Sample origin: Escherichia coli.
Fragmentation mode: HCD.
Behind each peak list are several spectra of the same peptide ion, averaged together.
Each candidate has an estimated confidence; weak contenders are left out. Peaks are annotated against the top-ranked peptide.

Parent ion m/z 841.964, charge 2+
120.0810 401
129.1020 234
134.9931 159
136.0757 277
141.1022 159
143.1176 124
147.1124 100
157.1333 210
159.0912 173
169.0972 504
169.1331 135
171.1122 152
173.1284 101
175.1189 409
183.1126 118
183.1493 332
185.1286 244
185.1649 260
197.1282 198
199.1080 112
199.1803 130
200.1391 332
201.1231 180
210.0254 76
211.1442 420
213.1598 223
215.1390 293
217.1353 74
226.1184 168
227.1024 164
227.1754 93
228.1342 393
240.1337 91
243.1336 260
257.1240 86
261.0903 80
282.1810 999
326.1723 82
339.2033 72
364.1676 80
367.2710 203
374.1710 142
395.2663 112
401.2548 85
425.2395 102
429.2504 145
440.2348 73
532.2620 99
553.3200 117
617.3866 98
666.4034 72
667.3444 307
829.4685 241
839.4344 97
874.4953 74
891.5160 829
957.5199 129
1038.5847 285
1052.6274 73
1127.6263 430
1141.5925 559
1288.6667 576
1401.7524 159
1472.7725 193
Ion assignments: [(175.1189, "y1+ +R"), (440.2348, "y3+ +QH"), (553.3200, "y4+ +L"), (666.4034, "y5+ +I"), (891.5160, "y7+ +PQ"), (1038.5847, "y8+ +F"), (1141.5925, "y9+ +C"), (1288.6667, "y10+ +F"), (1401.7524, "y11+ +L"), (1472.7725, "y12+ +A"), (211.1442, "b2+ +LP"), (282.1810, "b3+ +A"), (395.2663, "b4+ +L"), (874.4953, "y7-NH3+"), (183.1493, "a2+"), (367.2710, "a4+"), (141.1022, "int(PA-CO)"), (157.1333, "int(AL-CO)"), (169.0972, "int(PA)"), (185.1286, "int(AL)"), (199.1803, "int(IL-CO)"), (226.1184, "int(PQ)"), (227.1754, "int(IL)"), (339.2033, "int(PQI)"), (364.1676, "int(LFC)"), (429.2504, "int(PALF)"), (532.2620, "int(PALFC)"), (120.0810, "imm(F)")]
Likeliest peptide: LPALFCFPQILQHR
Confidence: very high, 99%
Formula: C80H123N21O17S; Theoretical neutral mass: 1681.9127 Da; Backbone bonds with an ion: 10 of 13; Protein: Biosynthetic arginine decarboxylase (speA, P21170); Species: Escherichia coli